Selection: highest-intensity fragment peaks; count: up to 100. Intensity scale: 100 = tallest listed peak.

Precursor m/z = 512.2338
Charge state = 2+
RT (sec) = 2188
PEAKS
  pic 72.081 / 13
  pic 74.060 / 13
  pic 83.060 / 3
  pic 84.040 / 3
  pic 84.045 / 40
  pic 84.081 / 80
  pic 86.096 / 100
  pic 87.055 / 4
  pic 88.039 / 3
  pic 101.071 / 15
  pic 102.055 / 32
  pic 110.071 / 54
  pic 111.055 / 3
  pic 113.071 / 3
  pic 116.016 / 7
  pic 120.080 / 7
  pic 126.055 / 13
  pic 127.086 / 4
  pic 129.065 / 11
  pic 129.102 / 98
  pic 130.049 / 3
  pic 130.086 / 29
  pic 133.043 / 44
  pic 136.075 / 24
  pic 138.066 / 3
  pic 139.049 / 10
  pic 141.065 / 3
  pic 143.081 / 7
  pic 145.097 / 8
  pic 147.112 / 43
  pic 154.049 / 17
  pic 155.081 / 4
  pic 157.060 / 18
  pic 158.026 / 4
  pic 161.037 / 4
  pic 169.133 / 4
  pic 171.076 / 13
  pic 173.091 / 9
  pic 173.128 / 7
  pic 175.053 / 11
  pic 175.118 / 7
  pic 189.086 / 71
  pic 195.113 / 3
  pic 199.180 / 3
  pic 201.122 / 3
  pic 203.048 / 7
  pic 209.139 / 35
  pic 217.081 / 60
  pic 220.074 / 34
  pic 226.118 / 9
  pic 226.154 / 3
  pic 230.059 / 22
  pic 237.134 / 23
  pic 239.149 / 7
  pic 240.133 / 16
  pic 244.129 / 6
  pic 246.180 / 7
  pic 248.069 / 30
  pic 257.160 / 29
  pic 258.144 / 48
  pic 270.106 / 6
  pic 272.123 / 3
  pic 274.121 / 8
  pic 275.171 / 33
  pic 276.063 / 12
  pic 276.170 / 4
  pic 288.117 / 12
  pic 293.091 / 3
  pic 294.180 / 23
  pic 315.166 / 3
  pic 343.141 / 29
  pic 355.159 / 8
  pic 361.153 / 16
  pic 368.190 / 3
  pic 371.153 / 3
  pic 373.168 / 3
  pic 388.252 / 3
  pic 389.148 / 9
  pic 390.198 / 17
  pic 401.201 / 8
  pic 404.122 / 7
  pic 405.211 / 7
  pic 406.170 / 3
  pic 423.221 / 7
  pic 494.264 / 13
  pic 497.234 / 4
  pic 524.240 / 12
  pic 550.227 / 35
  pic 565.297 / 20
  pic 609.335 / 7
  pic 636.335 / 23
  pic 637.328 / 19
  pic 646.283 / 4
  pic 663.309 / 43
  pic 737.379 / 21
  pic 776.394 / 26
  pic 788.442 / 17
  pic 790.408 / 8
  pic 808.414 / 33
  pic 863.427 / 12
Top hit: C(+57.02)SILC(+57.02)DQK (high)
PTMs: carbamidomethylation on C1 and carbamidomethylation on C5 | Formula: C40H70N12O15S2 | Precursor error: +0.5 ppm | Share of listed intensity explained: 49% | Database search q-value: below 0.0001 | Protein match: Transmembrane 9 superfamily member (MEDL_4749, A0A8S3Q065) | Species: Mytilus edulis | Measured neutral mass: 1022.453 Da | Residues whose order the peaks leave open: none
Assignments: y1 (147.112), y2 (275.171), y3 (390.198), y4 (550.227), y5 (663.309), y6 (776.394), y7 (863.427), b2 (248.069), b3 (361.153), y1-H2O (129.102), y1-NH3 (130.086), y2-H2O (257.160), y2-NH3 (258.144), y3-NH3 (373.168), y5-NH3 (646.283), b2-H2O (230.059), b3-H2O (343.141), a1 (133.043), a2 (220.074), LC(+57.02)D internal (389.148), C(+57.02)DQ internal (404.122), imm(Q-NH3) (84.045), imm(K-NH3) (84.081), imm(L/I) (86.096), imm(D) (88.039), imm(Q) (101.071)
Probably mixed in: SEATAAAEFK (2+, m/z 512.75): b2 (217.081), b3 (288.117), y2 (294.180), y3 (423.221), y5 (565.297), y6 (636.335), y7 (737.379), y8 (808.414)

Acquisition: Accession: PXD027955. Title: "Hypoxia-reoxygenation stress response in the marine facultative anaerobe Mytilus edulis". Biological source: Mytilus edulis. Sample conditions: material: digestive gland mitochondria; extract: phosphoprotein enrichment; treatment: hypoxia-reoxygenation (10 min anoxia, 15 min reoxygenation). The proteins underwent trypsin digestion. The peptides were measured on Q Exactive.